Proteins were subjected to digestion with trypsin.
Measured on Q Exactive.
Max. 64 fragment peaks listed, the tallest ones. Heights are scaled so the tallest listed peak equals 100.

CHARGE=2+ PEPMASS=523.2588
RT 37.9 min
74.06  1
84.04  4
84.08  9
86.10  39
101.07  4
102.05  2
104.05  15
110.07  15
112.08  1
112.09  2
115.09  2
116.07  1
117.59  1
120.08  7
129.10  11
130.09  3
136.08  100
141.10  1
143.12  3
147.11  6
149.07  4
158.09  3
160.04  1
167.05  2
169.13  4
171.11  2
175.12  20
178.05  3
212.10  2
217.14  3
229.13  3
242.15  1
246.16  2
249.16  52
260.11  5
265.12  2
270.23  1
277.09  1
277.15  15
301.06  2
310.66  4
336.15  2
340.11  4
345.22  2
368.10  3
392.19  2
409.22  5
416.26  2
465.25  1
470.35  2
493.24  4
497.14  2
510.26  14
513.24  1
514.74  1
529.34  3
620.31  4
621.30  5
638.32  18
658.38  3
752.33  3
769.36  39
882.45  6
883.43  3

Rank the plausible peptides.
YLMQTYAR
Reliability: almost certain, 99%
Lower-ranked matches: none

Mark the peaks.
imm. T at 74.06 | imm. Q-NH3 at 84.04 | imm. L/I at 86.10 | imm. Q at 101.07 | imm. M at 104.05 | imm. R-NH3 at 112.09 | imm. Y at 136.08 | y1-NH3 at 158.09 | y1 at 175.12 | y2-NH3 at 229.13 | y2 at 246.16 | a2 at 249.16 | int(MQ) at 260.11 | int(TY) at 265.12 | b2 at 277.15 | y5-H2O 2+ at 310.66 | int(TYA) at 336.15 | y3-NH3 at 392.19 | y3 at 409.22 | y4-NH3 at 493.24 | y4 at 510.26 | precursor-NH3 2+ at 514.74 | y5-H2O at 620.31 | y5-NH3 at 621.30 | y5 at 638.32 | y6-NH3 at 752.33 | y6 at 769.36 | y7 at 882.45

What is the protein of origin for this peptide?
Acetylornithine aminotransferase (argD, A0A0K2G7C3), residues 13 to 20.

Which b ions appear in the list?
b2.

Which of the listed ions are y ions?
y1, y2, y3, y4, y5, y6 and y7.